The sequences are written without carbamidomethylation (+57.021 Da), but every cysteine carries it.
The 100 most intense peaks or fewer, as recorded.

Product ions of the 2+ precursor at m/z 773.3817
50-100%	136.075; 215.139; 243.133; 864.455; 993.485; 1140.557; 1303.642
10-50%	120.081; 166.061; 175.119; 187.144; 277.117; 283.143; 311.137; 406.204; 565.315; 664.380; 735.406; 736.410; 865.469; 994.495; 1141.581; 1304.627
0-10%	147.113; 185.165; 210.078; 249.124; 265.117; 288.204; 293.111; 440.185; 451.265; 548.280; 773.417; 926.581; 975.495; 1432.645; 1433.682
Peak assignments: y1 175.119, y2 288.204, y3 451.265, y4 565.315, y5 664.380, y6 735.406, y7 864.455, y8 993.485, y9 1140.557, y10 1303.642, y11 1432.645, b2 243.133, b3 406.204, y4-NH3 548.280, y8-H2O 975.495, a2 215.139, FE-CO internal 249.124, EY-CO internal 265.117, FE internal 277.117, YF-CO internal 283.143, EY internal 293.111, YF internal 311.137, immonium F 120.081, immonium Y 136.075, y6 13C 736.410, y8 13C 994.495
Call: IEYFEEAVNYLR [0.99]
Modified residues: none
Calculated monoisotopic mass: 1544.7511 Da
Precursor error: -1.5 ppm
Share of listed intensity explained: 85%
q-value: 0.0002
Stretches of unproven order: none

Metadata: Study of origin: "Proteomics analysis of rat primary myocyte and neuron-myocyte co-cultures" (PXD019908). The origin of the sample is Rattus norvegicus. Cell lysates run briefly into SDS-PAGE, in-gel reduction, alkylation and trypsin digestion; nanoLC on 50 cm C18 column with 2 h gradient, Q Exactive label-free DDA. The digestion used trypsin. Analysis was carried out on Q Exactive.